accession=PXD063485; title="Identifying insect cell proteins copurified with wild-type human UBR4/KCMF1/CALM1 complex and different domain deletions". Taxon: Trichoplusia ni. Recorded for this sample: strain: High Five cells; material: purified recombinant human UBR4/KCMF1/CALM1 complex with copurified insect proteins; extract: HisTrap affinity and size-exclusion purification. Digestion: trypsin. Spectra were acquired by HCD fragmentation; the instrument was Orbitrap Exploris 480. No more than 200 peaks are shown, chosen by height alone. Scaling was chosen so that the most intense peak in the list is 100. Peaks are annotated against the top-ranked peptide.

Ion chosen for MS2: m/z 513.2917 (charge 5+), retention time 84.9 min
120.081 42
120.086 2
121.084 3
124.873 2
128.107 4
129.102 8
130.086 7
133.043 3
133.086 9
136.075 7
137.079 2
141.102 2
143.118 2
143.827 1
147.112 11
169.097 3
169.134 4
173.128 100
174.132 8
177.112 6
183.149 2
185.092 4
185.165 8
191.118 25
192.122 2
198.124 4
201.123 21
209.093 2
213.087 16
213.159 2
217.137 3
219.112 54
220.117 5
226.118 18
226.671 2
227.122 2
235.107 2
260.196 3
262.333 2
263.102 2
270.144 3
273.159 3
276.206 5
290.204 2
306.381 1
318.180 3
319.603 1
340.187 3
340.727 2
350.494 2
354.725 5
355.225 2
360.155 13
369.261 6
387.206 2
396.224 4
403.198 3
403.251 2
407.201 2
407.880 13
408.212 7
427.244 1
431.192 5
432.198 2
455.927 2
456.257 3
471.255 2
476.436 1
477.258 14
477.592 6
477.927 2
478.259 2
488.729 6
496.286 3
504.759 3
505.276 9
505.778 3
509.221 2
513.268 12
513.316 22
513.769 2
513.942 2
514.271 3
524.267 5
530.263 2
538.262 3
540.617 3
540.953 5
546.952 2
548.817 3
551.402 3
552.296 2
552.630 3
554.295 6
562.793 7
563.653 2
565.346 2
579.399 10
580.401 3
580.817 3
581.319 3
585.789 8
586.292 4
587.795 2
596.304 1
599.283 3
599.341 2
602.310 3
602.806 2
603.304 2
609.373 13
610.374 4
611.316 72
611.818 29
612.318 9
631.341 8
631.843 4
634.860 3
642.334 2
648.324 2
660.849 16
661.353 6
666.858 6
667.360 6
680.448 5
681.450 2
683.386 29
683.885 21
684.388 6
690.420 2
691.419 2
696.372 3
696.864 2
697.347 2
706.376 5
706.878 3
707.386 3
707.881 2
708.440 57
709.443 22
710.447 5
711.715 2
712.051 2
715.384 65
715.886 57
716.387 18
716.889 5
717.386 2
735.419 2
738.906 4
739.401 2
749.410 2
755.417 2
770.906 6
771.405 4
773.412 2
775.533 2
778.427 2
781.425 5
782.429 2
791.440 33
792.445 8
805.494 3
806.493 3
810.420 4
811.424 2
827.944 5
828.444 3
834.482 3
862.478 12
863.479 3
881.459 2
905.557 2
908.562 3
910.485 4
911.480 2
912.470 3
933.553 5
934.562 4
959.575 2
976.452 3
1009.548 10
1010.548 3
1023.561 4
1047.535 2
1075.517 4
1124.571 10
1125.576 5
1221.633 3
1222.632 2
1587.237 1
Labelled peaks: 147.112 (y1+), 260.196 (y2+), 554.295 (y4+), 910.485 (y7+), 1023.561 (y8+), 580.817 (y9++), 631.341 (y10++), 666.858 (y11++), 715.384 (y12++), 477.258 (y12+++), 827.944 (y14++), 552.296 (y14+++), 201.123 (b2+), 908.562 (b8+), 129.102 (y1-H2O+), 130.086 (y1-NH3+), 548.817 (y9-CH4SO++), 599.341 (y10-CH4SO++), 634.860 (y11-CH4SO++), 683.386 (y12-CH4SO++), 706.376 (y12-H2O++), 770.906 (y13-NH3++), 173.128 (a2+), 270.144 (int(PAT)), 340.187 (int(PLE)), 369.261 (int(VIR)), 407.201 (int(PATH)), 496.286 (int(RPLE)), 120.081 (imm(F)), 121.084 (imm(F) M+1), 174.132 (a2+ M+1), 477.592 (y12+++ M+1), 477.927 (y12+++ M+2), 478.259 (y12+++ M+3), 552.630 (y14+++ M+1), 581.319 (y9++ M+1), 631.843 (y10++ M+1), 667.360 (y11++ M+1), 683.885 (y12-CH4SO++ M+1), 684.388 (y12-CH4SO++ M+2), 706.878 (y12-H2O++ M+1), 715.886 (y12++ M+1), 716.387 (y12++ M+2), 716.889 (y12++ M+3), 771.405 (y13-NH3++ M+1), 828.444 (y14++ M+1), 911.480 (y7+ M+1)
Match: SIVIRPLEPQPATHLAREFM[Oxidation]IK [confident, 99%]
Modified residues: oxidation on M20; Molecular formula: C116H192N32O31S; Intensity explained: 39%; Backbone bonds with an ion: 11 of 21; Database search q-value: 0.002; From protein: 116 kDa U5 small nuclear ribonucleoprotein component (LOC113494621, A0A7E5VKK1); Location: 933-954; Taxon: Trichoplusia ni; Order not fixed by the main ion series: S1-I2, V3-E8, P9-Q10, A16-E18, F19-M20